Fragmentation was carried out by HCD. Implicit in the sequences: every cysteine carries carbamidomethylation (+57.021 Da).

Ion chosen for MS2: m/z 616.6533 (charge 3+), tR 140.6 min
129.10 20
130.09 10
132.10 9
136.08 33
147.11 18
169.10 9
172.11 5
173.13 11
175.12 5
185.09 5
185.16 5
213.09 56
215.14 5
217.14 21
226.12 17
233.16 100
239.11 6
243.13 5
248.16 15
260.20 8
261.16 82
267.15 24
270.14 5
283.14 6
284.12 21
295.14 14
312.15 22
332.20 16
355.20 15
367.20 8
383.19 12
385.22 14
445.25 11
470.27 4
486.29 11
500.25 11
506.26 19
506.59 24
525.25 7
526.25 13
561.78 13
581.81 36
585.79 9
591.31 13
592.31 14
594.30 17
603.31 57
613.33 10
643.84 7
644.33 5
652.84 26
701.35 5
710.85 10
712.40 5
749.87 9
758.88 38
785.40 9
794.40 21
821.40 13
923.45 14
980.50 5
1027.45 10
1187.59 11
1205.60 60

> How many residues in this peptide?
It has 16 residues.

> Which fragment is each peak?
147.11 y1
248.16 y2
385.22 y3
500.25 y4
613.33 y5
712.40 y6
980.50 y8
1205.60 y10
603.31 y10^2+
652.84 y11^2+
758.88 y13^2+
506.26 y13^3+
794.40 y14^2+
261.16 b2
332.20 b3
129.10 y1-H2O
130.09 y1-NH3
367.20 y3-H2O
1187.59 y10-H2O
594.30 y10-H2O^2+
643.84 y11-H2O^2+
644.33 y11-NH3^2+
701.35 y12-H2O^2+
749.87 y13-H2O^2+
785.40 y14-H2O^2+
233.16 a2
169.10 AP internal
185.09 PD-CO internal
213.09 PD internal
226.12 PQ internal
239.11 HT internal
284.12 APD internal
312.15 PDV internal
383.19 APDV internal
506.59 y13^3+ isotope

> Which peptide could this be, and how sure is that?
IFAPDVPQMHVIDHTK
Assignment confidence: 0.99